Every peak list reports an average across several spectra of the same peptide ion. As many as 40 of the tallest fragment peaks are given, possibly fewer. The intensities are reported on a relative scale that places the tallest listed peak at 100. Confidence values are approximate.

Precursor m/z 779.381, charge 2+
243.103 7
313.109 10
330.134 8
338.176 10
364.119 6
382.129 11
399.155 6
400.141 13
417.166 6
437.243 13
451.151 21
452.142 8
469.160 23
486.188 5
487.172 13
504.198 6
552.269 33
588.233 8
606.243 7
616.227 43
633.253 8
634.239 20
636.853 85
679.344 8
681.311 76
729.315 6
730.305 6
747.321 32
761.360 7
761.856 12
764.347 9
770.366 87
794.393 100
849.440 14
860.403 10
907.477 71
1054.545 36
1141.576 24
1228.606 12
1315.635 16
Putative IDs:
1. QNSSSFLLEDVYR	99%
Modified residues: none; Monoisotopic mass: 1556.7471 Da; Matched intensity: 70%; Bond coverage: 10 of 12
Peaks accounted for: 243.103 b2, 313.109 b3-NH3, 330.134 b3, 338.176 y2, 399.155 b4-H2O, 400.141 b4-NH3, 417.166 b4, 437.243 y3, 486.188 b5-H2O, 487.172 b5-NH3, 504.198 b5, 552.269 y4, 633.253 b6-H2O, 634.239 b6-NH3, 681.311 y5, 747.321 b7-NH3, 764.347 b7, 770.366 prec-H2O++, 794.393 y6, 860.403 b8-NH3, 907.477 y7, 1054.545 y8, 1141.576 y9, 1228.606 y10, 1315.635 y11

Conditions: Species: Zea mays. The experiment used CID for fragmentation.